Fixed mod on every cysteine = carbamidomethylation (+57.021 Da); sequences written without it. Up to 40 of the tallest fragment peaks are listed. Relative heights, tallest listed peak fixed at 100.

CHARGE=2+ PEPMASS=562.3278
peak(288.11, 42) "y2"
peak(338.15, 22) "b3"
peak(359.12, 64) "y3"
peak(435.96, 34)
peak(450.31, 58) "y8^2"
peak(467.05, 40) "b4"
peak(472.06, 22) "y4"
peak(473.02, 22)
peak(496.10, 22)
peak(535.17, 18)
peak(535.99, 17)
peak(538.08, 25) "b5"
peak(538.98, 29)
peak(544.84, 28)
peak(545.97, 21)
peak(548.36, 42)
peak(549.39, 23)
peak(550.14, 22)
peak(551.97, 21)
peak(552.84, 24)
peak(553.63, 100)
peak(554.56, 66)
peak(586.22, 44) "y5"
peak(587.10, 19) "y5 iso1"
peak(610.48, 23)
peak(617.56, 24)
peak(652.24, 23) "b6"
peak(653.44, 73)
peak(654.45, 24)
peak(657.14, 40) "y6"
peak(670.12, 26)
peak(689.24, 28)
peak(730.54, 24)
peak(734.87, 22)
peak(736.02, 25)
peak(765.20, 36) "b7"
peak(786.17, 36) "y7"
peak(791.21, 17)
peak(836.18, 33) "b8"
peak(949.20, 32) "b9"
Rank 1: (-17.03)-QIIEANLALR - confident
Modified residues: cyclisation to pyroglutamate on the N-terminus | Calculated mass: 1122.6397 Da | Error: +1.2 ppm | Share of listed intensity explained: 41% | Bond coverage: 8 of 9 | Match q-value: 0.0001

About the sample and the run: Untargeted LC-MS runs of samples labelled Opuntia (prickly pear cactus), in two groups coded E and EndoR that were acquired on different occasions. Proteins were cut into peptides with trypsin. The spectra were recorded with CID fragmentation. Fragments were measured at unit resolution, so match them within 0.5 m/z.